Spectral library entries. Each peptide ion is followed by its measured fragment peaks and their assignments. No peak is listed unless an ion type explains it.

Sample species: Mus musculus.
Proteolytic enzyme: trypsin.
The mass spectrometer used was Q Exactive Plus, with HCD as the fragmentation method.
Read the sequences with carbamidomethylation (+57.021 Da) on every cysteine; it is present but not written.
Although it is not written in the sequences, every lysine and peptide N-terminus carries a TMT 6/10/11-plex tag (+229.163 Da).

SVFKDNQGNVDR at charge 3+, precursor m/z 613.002
```
(831.943,151) "b11(2+)"
(802.374,145) "y7"
(724.897,109) "b9(2+)"
(607.327,82) "precursor-NH3(3+)"
(575.334,70) "b6(2+)"
(560.277,275) "y5"
(518.314,334) "b5(2+)"
(317.201,113) "b1"
(273.118,69) "y2-NH3"
(230.169,1000) "intact tag"
(175.118,991) "y1"
(158.092,164) "y1-NH3"
(120.080,83) "imm F"
```
P(correct): 99%

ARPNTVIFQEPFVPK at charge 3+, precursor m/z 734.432
```
(1385.769,42) "b10"
(1357.775,54) "a10"
(1128.668,46) "b8"
(1100.675,43) "a8"
(981.599,50) "b7"
(953.604,56) "a7"
(868.516,48) "b6"
(816.515,130) "y5"
(719.463,38) "y4"
(693.889,127) "b10(2+) M+1"
(693.388,126) "b10(2+)"
(628.867,150) "b9(2+)"
(572.395,84) "y3"
(564.838,111) "b8(2+)"
(491.304,170) "b7(2+)"
(473.327,1000) "y2"
(434.762,106) "b6(2+)"
(385.228,36) "b5(2+)"
(376.274,185) "y1"
(344.195,37) "internal PFV"
(276.133,46) "internal FQ"
(245.127,217) "internal PF"
(237.167,44) "y2(2+)"
(230.169,263) "intact tag"
(217.133,162) "internal PF-CO"
(120.081,244) "imm F"
(101.071,44) "imm Q"
```
P(correct): 99%